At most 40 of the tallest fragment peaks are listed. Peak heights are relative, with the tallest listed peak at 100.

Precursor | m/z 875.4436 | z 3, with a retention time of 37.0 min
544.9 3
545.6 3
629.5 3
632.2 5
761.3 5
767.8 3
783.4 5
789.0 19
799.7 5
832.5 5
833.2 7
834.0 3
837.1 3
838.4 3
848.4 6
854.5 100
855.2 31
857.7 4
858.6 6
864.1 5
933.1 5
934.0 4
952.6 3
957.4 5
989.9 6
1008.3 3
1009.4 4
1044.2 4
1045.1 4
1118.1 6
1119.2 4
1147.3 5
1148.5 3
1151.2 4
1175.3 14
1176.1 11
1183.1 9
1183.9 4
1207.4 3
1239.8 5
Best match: MEATDVIKRPIITEASM(+15.99)LAM(+15.99)DEK
How sure: 90%
Modifications: oxidation on M17 and oxidation on M20; Chemical formula: C110H190N28O39S3; Monoisotopic mass: 2623.2907 Da; Mass error: +7.0 ppm; Bond coverage: 6 of 22; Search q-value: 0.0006; Protein: Large ribosomal subunit protein uL23 (rplW, A0A2T5IPA0); Location: 1-23; Species: Trichococcus patagoniensis; Observed mass: 2623.309 Da; Residues whose order the peaks leave open: M1-E2, T4-I7, K8-A19, M20-D21
Ion assignments: y21^3 (789.0), y16^2 (933.1), y9-H2O (1009.4), b19^2 (1044.2), y20^2 (1147.3), b21^2 (1175.3), y21^2 (1183.1), b22^2 (1239.8)

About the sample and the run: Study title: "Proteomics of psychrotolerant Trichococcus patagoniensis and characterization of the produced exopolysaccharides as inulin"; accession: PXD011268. Source organism: Trichococcus patagoniensis. Sample conditions: strain: DSM 18806T; material: cells; treatment: growth at 0 °C; extract: French press lysate, in-gel tryptic digest; fraction: gel slice d. Peptides were produced with trypsin as the protease. Data were collected with CID fragmentation on LTQ Orbitrap. Expect fragment mass errors of up to 0.5 m/z.